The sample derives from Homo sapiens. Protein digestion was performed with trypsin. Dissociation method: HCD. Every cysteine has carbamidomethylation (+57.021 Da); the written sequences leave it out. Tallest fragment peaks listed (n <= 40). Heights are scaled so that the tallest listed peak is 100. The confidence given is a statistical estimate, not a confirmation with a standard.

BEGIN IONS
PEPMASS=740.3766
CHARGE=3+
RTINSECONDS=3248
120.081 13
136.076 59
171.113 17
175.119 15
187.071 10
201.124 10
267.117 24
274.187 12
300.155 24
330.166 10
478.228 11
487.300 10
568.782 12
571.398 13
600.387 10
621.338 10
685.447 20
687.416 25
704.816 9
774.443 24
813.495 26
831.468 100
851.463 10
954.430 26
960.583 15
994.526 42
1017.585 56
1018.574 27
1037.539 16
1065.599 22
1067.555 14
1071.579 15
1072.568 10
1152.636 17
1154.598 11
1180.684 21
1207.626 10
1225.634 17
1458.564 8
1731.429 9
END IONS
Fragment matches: 175.12 -> y1 +R; 487.30 -> y4 +QAL; 600.39 -> y5 +I; 687.42 -> y6 +S; 774.44 -> y7 +S; 831.47 -> y8 +G; 994.53 -> y9 +Y; 171.11 -> b1 +[Acetyl]-K; 621.34 -> b5; 954.43 -> b8 +MSD; 568.78 -> b10-H2O 2+; 201.12 -> int LS; 136.08 -> imm. Y
Match: [Acetyl]-KHEALMSDLSAYGSSIQALR (confidence 0.99)
PTMs: acetylation on the N-terminus | Chemical formula: C95H155N27O32S | Monoisotopic mass: 2218.1052 Da | Matched intensity: 45% | Cleavages seen: 10 of 19 | Protein: Spectrin alpha chain, non-erythrocytic 1 (SPTAN1, Q13813) | Protein positions: 931-950 | Neutral mass: 2218.108 Da | Residues whose order the peaks leave open: H2-L5, M6-D8, L9-A11, Q17-L19